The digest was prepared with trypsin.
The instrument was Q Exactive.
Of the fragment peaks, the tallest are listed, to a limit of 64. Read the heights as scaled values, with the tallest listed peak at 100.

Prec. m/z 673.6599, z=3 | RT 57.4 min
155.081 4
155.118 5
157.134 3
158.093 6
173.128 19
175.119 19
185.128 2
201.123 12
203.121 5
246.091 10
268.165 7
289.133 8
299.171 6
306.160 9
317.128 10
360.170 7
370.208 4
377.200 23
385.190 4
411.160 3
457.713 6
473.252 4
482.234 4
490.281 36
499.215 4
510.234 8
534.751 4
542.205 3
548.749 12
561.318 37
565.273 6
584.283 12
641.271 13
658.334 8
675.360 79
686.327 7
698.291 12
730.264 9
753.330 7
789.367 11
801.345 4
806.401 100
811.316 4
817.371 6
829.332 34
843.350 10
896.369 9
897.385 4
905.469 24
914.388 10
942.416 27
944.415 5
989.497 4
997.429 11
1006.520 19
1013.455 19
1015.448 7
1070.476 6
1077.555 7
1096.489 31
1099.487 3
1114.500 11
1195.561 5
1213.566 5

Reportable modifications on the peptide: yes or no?
Modifications to report: none.

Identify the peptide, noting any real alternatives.
VTGDHMGMLATVMNALAMR
Posterior probability: 0.99

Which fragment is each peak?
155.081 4 ?
155.118 5 ?
157.134 3 internal-LA-CO
158.093 6 y1-NH3
173.128 19 a2
175.119 19 y1
185.128 2 internal-LA
201.123 12 b2
203.121 5 ?
246.091 10 internal-MN
268.165 7 ?
289.133 8 y2-NH3
299.171 6 internal-NAL
306.160 9 y2
317.128 10 internal-MNA
360.170 7 y3-NH3
370.208 4 internal-NALA
377.200 23 y3
385.190 4 ?
411.160 3 internal-TGDH
457.713 6 ?
473.252 4 y4-NH3
482.234 4 a5
490.281 36 y4
499.215 4 ?
510.234 8 b5
534.751 4 ?
542.205 3 ?
548.749 12 b11-H2O++
561.318 37 y5
565.273 6 ?
584.283 12 ?
641.271 13 b6
658.334 8 y6-NH3
675.360 79 y6
686.327 7 ?
698.291 12 b7
730.264 9 ?
753.330 7 ?
789.367 11 y7-NH3
801.345 4 ?
806.401 100 y7
811.316 4 b8-H2O
817.371 6 ?
829.332 34 b8
843.350 10 ?
896.369 9 ?
897.385 4 ?
905.469 24 y8
914.388 10 ?
942.416 27 b9
944.415 5 ?
989.497 4 y9-NH3
997.429 11 ?
1006.520 19 y9
1013.455 19 b10
1015.448 7 ?
1070.476 6 ?
1077.555 7 y10
1096.489 31 b11-H2O
1099.487 3 ?
1114.500 11 b11
1195.561 5 b12-H2O
1213.566 5 b12